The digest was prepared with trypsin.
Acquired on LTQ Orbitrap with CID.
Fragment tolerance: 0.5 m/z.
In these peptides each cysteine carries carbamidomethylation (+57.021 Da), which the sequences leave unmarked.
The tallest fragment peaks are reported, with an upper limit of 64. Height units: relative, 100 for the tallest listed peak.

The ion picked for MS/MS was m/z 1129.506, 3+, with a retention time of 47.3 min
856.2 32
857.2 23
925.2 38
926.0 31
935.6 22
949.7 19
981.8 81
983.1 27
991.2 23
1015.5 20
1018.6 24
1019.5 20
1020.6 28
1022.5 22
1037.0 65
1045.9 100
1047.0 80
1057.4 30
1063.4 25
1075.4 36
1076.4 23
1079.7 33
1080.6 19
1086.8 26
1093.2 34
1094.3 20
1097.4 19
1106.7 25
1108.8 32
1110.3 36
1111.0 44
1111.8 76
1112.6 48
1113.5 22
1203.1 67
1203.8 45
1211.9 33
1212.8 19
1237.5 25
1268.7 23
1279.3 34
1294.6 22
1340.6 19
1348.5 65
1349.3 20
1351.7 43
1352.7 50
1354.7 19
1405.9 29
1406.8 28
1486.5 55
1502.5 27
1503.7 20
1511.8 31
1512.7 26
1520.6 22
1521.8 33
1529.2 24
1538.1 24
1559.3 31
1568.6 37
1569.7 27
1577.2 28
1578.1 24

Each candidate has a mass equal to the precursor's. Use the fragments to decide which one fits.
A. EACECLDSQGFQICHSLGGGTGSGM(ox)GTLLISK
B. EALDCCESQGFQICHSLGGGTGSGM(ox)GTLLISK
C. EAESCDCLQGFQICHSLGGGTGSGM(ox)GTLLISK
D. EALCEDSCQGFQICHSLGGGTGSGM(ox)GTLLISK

C

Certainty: 0.99
Fragment matches: 925.2 [y19(2+)], 935.6 [y9], 981.8 [y20(2+)], 1018.6 [b17(2+)], 1022.5 [y10], 1045.9 [y21(2+)], 1075.4 [b19(2+)], 1079.7 [y11], 1080.6 [y11 isotope], 1086.8 [y31(3+)], 1093.2 [b9], 1094.3 [b9 isotope], 1211.9 [y24(2+)], 1237.5 [y13], 1294.6 [y14], 1348.5 [y26(2+)], 1351.7 [y15], 1405.9 [y27(2+)], 1520.6 [b29(2+) or b13-H2O], 1529.2 [y29(2+)], 1577.2 [b30(2+)]